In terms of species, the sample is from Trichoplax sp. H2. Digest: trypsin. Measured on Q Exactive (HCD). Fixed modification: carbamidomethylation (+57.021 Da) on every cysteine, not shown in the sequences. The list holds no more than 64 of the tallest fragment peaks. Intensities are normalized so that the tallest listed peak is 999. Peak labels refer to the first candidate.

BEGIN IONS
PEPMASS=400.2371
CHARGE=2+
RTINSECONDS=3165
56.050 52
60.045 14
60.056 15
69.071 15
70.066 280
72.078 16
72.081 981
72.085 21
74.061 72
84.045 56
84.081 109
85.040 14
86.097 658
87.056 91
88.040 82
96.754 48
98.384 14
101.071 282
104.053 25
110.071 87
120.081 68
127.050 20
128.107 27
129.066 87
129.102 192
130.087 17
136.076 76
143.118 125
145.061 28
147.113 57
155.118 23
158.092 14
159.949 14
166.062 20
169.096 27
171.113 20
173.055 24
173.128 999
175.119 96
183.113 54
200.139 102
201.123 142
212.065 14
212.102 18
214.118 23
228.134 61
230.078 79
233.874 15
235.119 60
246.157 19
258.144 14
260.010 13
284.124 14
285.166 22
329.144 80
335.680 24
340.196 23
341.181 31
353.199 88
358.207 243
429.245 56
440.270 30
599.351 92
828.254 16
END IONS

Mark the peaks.
147.113 (y1 +K), 358.207 (y3 +PN), 429.245 (y4 +A), 599.351 (y6 +GI), 201.123 (b2 +TV), 258.144 (b3 +G), 129.102 (y1-H2O), 130.087 (y1-NH3), 340.196 (y3-H2O), 341.181 (y3-NH3), 183.113 (b2-H2O), 74.061 (a1), 173.128 (a2), 143.118 (int(GI-CO)), 169.096 (int(AP)), 171.113 (int(GI)), 212.102 (int(PN)), 70.066 (immonium P), 72.081 (immonium V), 84.081 (immonium K-NH3), 86.097 (immonium L/I), 87.056 (immonium N)

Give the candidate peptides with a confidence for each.
TVGIAPNK
Match probability: 95%
Competing matches: -

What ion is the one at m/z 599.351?
The ion y6 accounts for m/z 599.351: the last 6 residues (GIAPNK), charge 1+.

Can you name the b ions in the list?
b2 and b3.

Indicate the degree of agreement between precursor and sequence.
-0.4 ppm, based on a calculated m/z of 400.2373.